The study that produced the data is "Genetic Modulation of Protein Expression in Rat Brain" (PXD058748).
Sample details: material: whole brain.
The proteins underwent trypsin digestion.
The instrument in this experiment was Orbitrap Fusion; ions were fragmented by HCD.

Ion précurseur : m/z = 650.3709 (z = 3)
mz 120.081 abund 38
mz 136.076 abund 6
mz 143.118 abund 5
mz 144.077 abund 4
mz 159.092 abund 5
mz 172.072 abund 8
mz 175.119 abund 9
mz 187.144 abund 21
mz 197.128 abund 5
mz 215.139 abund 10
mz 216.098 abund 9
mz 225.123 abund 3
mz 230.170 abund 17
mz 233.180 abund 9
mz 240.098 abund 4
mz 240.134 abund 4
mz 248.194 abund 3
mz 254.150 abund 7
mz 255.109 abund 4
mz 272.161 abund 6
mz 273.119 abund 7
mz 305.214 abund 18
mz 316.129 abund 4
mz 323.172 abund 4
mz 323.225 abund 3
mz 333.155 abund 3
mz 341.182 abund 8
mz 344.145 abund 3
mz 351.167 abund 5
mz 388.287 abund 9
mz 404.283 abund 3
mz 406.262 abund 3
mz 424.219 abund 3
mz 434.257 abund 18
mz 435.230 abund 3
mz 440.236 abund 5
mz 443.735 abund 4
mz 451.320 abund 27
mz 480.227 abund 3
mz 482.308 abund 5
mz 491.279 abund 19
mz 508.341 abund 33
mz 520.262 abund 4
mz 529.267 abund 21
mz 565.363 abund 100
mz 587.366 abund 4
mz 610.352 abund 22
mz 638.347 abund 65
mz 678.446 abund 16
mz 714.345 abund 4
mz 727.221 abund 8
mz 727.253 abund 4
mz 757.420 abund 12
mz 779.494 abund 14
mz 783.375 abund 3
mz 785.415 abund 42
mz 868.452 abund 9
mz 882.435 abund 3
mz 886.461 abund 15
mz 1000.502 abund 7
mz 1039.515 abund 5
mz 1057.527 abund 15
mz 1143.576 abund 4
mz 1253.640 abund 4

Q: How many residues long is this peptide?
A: 13 amino acid residues.

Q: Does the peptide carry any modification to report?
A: Yes. Modification entry: a TMTpro tag on the N-terminus and a TMTpro tag on K13.

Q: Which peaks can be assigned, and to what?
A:
mz,ion
120.081,F immonium
144.077,internal NG-CO
172.072,internal NG
187.144,internal LT-CO
197.128,internal LT-H2O
215.139,internal LT
216.098,internal TN
254.150,internal GLT-H2O
255.109,internal TNG-H2O
272.161,internal GLT
273.119,internal TNG
305.214,cleaved tag
406.262,a1
434.257,b1
451.320,y1
491.279,b2
508.341,y2
565.363,y3
610.352,a3
638.347,b3
678.446,y4
757.420,a4
779.494,y5
785.415,b4
868.452,b5-H2O
886.461,b5
1000.502,b6
1039.515,b7-H2O
1057.527,b7
1253.640,b9-H2O

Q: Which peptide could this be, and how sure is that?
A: [+304.2071]-EGFFTNGLTLGGK[+304.2071] - 99%

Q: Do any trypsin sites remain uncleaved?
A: Missed cleavages: none.

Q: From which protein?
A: Profilin-2 (Pfn2, Q9EPC6), residues 57 to 69.